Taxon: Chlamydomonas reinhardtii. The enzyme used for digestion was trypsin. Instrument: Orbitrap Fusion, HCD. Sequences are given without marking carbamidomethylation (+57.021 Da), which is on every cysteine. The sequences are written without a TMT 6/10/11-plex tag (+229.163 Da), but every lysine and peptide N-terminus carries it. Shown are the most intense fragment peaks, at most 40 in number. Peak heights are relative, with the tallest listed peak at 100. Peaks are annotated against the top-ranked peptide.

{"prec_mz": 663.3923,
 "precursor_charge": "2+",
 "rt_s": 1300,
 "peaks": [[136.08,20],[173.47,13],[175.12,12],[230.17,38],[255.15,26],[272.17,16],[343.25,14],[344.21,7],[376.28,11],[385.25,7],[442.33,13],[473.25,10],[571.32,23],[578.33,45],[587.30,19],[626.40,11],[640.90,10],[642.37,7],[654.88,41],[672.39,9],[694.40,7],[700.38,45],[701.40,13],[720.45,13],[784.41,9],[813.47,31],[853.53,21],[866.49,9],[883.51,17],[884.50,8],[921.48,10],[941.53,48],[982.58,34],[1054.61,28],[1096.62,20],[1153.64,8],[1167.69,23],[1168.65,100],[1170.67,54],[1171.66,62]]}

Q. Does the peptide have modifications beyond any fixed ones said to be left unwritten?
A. None.

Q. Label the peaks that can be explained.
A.
- 175.12: y1
- 272.17: y2
- 385.25: y3
- 626.40: y5
- 853.53: y7
- 982.58: y8
- 344.21: b1
- 473.25: b2
- 587.30: b3
- 700.38: b4
- 813.47: b5
- 941.53: b6
- 1054.61: b7
- 255.15: y2-NH3
- 672.39: a4
- 654.88: precursor-NH3^2
- 230.17: whole tag

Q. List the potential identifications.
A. NENIIQLPR - 99%